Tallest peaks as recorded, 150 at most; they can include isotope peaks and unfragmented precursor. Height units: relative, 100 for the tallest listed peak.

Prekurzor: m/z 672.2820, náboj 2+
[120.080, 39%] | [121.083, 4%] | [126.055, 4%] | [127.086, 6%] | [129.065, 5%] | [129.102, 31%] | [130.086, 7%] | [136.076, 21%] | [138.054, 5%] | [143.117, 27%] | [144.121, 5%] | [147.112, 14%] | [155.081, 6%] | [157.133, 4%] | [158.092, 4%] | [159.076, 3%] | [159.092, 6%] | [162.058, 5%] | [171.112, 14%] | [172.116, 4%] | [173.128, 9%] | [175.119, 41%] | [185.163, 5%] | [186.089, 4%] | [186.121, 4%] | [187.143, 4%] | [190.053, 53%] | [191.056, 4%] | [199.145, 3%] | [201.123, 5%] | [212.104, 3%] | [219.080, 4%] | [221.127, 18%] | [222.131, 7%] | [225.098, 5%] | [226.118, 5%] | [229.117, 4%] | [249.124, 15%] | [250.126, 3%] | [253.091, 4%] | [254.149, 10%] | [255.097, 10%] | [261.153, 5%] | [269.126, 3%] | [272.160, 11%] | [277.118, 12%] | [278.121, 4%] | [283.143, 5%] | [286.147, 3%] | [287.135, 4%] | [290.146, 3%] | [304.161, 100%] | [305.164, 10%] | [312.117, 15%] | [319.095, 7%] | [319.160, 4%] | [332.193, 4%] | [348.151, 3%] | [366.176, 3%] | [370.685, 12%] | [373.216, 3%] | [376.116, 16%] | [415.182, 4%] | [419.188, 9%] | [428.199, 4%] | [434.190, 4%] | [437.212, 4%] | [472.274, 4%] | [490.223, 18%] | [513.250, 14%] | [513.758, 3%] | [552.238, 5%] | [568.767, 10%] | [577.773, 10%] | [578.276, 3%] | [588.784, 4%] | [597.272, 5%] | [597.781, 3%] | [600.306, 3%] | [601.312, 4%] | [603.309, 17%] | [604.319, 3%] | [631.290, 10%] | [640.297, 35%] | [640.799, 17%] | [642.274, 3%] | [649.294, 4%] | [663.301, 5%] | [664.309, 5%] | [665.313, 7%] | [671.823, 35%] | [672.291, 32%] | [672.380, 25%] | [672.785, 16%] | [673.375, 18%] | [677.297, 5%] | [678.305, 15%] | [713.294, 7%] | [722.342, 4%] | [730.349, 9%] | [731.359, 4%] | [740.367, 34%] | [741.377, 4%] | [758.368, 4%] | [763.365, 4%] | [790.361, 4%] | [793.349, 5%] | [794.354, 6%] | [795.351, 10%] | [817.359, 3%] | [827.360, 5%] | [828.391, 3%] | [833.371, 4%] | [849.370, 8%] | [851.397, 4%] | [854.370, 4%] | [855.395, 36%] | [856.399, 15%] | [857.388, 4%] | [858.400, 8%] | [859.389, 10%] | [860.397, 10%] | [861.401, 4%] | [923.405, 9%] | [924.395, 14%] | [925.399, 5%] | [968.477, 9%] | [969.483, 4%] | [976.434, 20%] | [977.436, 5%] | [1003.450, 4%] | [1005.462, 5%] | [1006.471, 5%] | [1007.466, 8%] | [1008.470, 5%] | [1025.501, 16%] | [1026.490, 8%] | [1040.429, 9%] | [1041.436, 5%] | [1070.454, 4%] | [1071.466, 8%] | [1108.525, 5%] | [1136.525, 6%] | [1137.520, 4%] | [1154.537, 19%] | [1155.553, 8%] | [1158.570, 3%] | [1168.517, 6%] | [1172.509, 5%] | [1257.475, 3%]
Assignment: FEAM(ox)GNPFDGDK
ID confidence: likely, 80%
Precursor neutral mass: 1342.549 Da
Annotated peaks: 120.080 immonium F, 121.083 immonium F isotope, 129.102 y1-H2O+, 130.086 y1-NH3+, 147.112 y1+, 249.124 a2+, 250.126 a2+ isotope, 277.118 b2+, 278.121 b2+ isotope, 319.160 y3+, 348.151 b3+, 434.190 y4+, 678.305 y6+, 849.370 y8+, 1003.450 y10-CH4SO+

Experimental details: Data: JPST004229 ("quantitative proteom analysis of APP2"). Taxonomy: Arabidopsis thaliana. Protease: trypsin. Run on Orbitrap Exploris 480, fragmented with HCD.